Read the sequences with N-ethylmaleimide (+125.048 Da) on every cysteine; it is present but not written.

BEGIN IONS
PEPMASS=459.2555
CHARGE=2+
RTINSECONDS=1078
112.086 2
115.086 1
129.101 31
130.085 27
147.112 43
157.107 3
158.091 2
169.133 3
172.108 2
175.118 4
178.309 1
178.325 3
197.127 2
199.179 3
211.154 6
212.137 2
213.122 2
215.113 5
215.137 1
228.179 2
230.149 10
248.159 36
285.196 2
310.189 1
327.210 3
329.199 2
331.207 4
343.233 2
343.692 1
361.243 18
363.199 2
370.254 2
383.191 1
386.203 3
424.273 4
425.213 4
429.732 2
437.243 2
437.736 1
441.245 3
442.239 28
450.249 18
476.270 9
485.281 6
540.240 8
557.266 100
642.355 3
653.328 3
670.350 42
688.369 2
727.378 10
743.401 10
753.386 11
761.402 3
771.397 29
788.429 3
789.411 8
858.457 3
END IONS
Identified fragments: 557.27 b5, 147.11 y1, 670.35 b6, 248.16 y2, 129.10 y1-H2O, 771.40 b7, 442.24 b4, 130.09 y1-NH3, 450.25 precursor-H2O++, 361.24 y3, 753.39 b7-H2O, 743.40 a7, 230.15 y2-H2O, 476.27 y4, 540.24 b5-NH3, 425.21 b4-NH3, 386.20 b7++, 642.36 a6, 761.40 y7, 653.33 b6-NH3, 327.21 b3, 228.18 a2, 112.09 immonium R-NH3, 343.23 y3-H2O, 197.13 internal LT-H2O, 215.14 internal LT, 310.19 b3-NH3
Match: RVADDLTK
Certainty: moderate, 80%
Alternatives: RVADDITK - very weak, 15%
Neutral mass: 916.496 Da

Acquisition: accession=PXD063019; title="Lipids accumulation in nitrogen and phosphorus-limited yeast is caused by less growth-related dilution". Organisms in this study: Yarrowia lipolytica and Rhodotorula toruloides. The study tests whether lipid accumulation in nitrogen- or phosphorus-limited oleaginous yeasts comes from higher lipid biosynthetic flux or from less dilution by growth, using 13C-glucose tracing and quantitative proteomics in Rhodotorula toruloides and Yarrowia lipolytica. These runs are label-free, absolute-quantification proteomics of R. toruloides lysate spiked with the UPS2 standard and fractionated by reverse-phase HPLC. Conditions of this sample: strain: IFO0880; material: cells; method: label-free data-dependent acquisition, Orbitrap Fusion Lumos. The proteins underwent trypsin digestion. Note that fragmentation was by HCD.